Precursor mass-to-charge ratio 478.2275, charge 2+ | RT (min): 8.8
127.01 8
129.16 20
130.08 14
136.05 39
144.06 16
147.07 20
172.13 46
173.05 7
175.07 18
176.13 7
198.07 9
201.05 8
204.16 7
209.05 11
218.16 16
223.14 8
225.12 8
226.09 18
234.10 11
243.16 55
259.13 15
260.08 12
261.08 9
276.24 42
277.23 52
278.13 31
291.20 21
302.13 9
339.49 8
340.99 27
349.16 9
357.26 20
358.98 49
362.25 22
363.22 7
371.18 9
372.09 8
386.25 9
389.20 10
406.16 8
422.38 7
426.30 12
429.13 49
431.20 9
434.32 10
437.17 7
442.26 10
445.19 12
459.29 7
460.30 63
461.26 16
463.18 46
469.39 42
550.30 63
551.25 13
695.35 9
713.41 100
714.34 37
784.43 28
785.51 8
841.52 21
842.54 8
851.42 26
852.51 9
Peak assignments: y1-18 129.16 | imm Y 136.05 | a2 144.06 | y1 147.07 | b2 172.13 | b3-18 225.12 | b3-17 226.09 | y2 234.10 | b3 243.16 | y3 291.20 | y7^2 357.26 | y4 362.25 | y4 13C 363.22 | b4-17 389.20 | b4 406.16 | y5 463.18 | parent-18^2 469.39 | y6 550.30 | y6 13C 551.25 | y7-18 695.35 | y7 713.41 | y7 13C 714.34 | y8 784.43 | y8 13C 785.51 | y9 841.52 | y9 13C 842.54
Possible sequences:
  NGAYSTAGSK, confident
Modifications: none
Calculated monoisotopic mass: 954.4407 Da
Intensity explained: 52%
Bond coverage: 9 of 9
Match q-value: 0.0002
Protein match: Peptidase M16 domain protein (Ccel_2447, B8I611)
Location: 977-986
Neutral mass: 954.440 Da
Residues whose order the peaks leave open: none

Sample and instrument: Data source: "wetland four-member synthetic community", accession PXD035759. Sample details: organism: Ruminiclostridium cellulolyticum + Desulfovibrio vulgaris + Methanospirillum hungatei + Methanosaeta concilii; strain: H10 + Hildenborough + JF-1 + GP6; material: cells (quad-culture cell pellet); medium: modified VM medium with 10 g/L cellulose. The digestion used trypsin. Which instrument and fragmentation? LTQ Orbitrap Elite and HCD. Fragment masses are of low resolution, good to about 0.5 m/z.